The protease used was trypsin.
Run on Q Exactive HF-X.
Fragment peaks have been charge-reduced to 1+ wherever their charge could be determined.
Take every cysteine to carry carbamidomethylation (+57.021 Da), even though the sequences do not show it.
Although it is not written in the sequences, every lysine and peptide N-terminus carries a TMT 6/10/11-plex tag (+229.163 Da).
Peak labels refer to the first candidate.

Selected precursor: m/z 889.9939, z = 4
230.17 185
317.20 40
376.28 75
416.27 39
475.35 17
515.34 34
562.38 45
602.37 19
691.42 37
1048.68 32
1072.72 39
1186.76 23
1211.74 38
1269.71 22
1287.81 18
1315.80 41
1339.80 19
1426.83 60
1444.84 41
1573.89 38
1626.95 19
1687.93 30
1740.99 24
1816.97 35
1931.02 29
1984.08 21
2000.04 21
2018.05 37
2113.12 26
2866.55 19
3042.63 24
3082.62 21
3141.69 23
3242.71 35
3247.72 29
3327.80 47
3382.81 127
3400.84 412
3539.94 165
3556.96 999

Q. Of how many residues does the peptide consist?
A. A total of 23 residues.

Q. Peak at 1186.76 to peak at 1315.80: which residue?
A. Taking the difference yields 129.04, in agreement with glutamate (E), residue mass 129.04.

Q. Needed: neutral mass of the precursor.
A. With 1.00728 as the proton mass, (m/z − 1.00728) × 4 = 3555.946 Da.

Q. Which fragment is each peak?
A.
- y1, 376.28
- y2, 475.35
- y3, 562.38
- y4, 691.42
- y5, 1048.68
- y6, 1211.74
- y7, 1339.80
- y8, 1426.83
- y10, 1626.95
- y11, 1740.99
- y13, 1984.08
- y14, 2113.12
- y20, 3042.63
- y21, 3141.69
- b1, 317.20
- b2, 416.27
- b3, 515.34
- b4, 602.37
- b6, 1072.72
- b7, 1186.76
- b8, 1315.80
- b9, 1444.84
- b10, 1573.89
- b11, 1687.93
- b12, 1816.97
- b13, 1931.02
- b14, 2018.05
- b19, 2866.55
- b21, 3082.62
- b14-H2O, 2000.04
- a8, 1287.81
- parent, 3556.96
- whole tag, 230.17

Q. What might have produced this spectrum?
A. SVVSLKNEEENENSISQYKESVK [high, 99%]

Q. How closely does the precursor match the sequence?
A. Error +0.6 ppm vs. calculated m/z 889.9934.

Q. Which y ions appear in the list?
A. y1, y2, y3, y4, y5, y6, y7, y8, y10, y11, y13, y14, y20 and y21.